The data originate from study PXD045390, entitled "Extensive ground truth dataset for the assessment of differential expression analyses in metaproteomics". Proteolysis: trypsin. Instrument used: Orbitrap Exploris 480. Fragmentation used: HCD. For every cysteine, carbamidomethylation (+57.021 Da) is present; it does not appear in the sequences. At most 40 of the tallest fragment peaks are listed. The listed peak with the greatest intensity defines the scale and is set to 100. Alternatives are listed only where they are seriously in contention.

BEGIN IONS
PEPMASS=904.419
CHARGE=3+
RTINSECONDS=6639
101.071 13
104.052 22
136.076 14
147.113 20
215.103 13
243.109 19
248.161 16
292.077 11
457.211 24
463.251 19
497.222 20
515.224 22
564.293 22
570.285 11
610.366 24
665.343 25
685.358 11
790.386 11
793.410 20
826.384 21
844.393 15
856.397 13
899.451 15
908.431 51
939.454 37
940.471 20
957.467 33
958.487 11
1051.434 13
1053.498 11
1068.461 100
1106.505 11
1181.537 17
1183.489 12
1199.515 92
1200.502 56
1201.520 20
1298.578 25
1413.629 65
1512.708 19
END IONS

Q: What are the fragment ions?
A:
1068.461  y9
1199.515  y10
908.431  y8
939.454  b10-18
957.467  b10
665.343  y6
1298.578  y11
564.293  y5
104.052  immonium M
515.224  b6
826.384  b9-18
497.222  b6-18
793.410  y7
147.113  y1
1512.708  b16
243.109  GGQ internal
463.251  y4
248.161  y2
844.393  b9
101.071  immonium Q
1051.434  y9-17
215.103  VD internal
292.077  MC internal
1053.498  b12-18

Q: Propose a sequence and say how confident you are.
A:
1. GTGPAMTDLLGGQVDVMCDQTTNTTK, probability 99%